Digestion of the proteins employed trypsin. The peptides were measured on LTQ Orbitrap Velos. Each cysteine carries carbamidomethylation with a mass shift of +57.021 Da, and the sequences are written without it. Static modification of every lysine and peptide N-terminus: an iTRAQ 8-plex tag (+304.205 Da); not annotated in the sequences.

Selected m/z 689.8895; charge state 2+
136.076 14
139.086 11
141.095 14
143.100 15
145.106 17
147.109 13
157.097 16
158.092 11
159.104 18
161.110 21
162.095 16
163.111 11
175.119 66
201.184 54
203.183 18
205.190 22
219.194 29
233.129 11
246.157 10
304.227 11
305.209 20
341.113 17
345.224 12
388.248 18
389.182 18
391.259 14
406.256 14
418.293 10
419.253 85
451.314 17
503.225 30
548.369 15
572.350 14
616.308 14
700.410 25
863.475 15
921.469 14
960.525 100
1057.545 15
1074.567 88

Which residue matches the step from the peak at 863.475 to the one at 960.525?
Gap: 97.050 | Match: proline (P) | Residue mass: 97.053

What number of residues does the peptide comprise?
It has 9 residues.

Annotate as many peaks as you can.
imm Y at 136.076 | y1-NH3 at 158.092 | y1 at 175.119 | y2 at 246.157 | y3 at 345.224 | int(PYQ) at 389.182 | a1 at 391.259 | b1 at 419.253 | int(PYQN) at 503.225 | y5 at 572.350 | int(PYQNI) at 616.308 | y6 at 700.410 | y7 at 863.475 | b5 at 921.469 | y8 at 960.525

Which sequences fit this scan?
1. NPYQNIVAR (confidence 99%)

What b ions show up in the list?
b1 and b5.

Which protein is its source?
Sulfotransferase domain-containing protein (PHATRDRAFT_44578, B7FUK0), residues 229 to 237.

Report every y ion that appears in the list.
y1, y2, y3, y5, y6, y7 and y8.

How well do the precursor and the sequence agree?
The m/z calculates to 689.8909, so the error is -2.0 ppm.